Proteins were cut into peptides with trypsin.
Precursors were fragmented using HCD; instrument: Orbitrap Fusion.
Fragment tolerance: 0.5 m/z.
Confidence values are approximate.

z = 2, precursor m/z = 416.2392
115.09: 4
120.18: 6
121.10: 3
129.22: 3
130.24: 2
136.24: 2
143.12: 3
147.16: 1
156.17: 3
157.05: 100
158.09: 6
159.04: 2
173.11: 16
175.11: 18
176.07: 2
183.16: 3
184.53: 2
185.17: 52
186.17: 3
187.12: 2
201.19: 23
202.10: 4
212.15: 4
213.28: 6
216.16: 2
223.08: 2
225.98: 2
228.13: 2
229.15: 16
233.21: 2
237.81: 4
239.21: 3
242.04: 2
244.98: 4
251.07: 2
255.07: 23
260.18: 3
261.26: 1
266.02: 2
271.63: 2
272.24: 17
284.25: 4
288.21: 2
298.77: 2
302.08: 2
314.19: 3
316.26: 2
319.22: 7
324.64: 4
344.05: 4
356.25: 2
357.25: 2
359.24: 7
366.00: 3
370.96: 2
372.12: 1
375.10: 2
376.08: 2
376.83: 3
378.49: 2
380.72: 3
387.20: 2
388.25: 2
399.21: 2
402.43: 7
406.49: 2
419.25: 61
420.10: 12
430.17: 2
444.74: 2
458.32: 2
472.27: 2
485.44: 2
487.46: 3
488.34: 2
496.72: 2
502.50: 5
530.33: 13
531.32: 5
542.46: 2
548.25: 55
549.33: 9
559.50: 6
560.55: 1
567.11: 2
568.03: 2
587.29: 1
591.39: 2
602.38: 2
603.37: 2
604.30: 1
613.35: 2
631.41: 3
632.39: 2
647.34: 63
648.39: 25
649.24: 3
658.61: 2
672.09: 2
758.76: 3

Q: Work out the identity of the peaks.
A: 157.05 -> a2+; 175.11 -> y1+; 185.17 -> b2+; 255.07 -> y2-NH3+; 272.24 -> y2+; 284.25 -> b3+; 419.25 -> y3+; 420.10 -> y3+ 13C; 530.33 -> y4-H2O+; 548.25 -> y4+; 549.33 -> y4+ 13C; 647.34 -> y5+; 648.39 -> y5+ 13C

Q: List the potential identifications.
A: ALVEFPR
Match confidence: very strong
Other possibilities: n/a

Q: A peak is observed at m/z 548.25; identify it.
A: Identity of m/z 548.25: y4+ - the last 4 residues (EFPR), charge 1+.

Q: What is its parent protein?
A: Isobutyryl-CoA dehydrogenase (ibd2, Q8RM51), residues 456 to 462 (not unique: other genes encoding it, 2).

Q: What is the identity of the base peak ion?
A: For m/z 157.05, the assignment is a2+: the first 2 residues (AL), charge 1+, minus CO.

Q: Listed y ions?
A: y1, y2, y3, y4 and y5.